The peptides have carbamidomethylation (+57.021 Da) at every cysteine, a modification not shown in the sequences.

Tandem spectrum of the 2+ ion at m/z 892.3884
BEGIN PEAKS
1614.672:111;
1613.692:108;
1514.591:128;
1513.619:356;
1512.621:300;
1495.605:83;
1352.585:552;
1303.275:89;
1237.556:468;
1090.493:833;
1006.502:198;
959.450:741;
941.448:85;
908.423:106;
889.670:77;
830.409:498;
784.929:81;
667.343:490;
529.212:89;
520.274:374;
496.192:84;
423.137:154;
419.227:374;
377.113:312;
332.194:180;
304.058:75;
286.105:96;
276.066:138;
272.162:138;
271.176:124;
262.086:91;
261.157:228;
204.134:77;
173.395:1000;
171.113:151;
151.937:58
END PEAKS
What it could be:
#1 GLTCDFMEYFTSAGGK | 99%
Monoisotopic mass: 1782.7593 Da
Precursor error: +1.6 ppm
Bond coverage: 13 of 15
Protein's organism: Ferrimicrobium acidiphilum
Specificity: one end was not made by the enzyme
Stretches of unproven order: G1-L2, G15-K16
Peak labels:
171.113: b2
204.134: y2
261.157: y3
262.086: TC internal
272.162: b3
276.066: CD internal
332.194: y4
377.113: TCD internal
419.227: y5
423.137: CDF internal
520.274: y6
529.212: b5-H2O
667.343: y7
830.409: y8
941.448: y9-H2O
959.450: y9
1090.493: y10
1237.556: y11
1352.585: y12
1495.605: y13-NH3
1512.621: y13
1513.619: y13 isotope

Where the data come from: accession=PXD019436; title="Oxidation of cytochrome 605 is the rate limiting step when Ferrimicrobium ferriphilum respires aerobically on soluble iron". The biological source of the sample is Ferrimicrobium acidiphilum DSM 19497. Experimental condition: run type: fraction series; strain: DSM 19497; material: cells; fraction: basic reverse phase fraction 02. Proteins were proteolysed with trypsin. Which instrument and fragmentation? Orbitrap Fusion and HCD.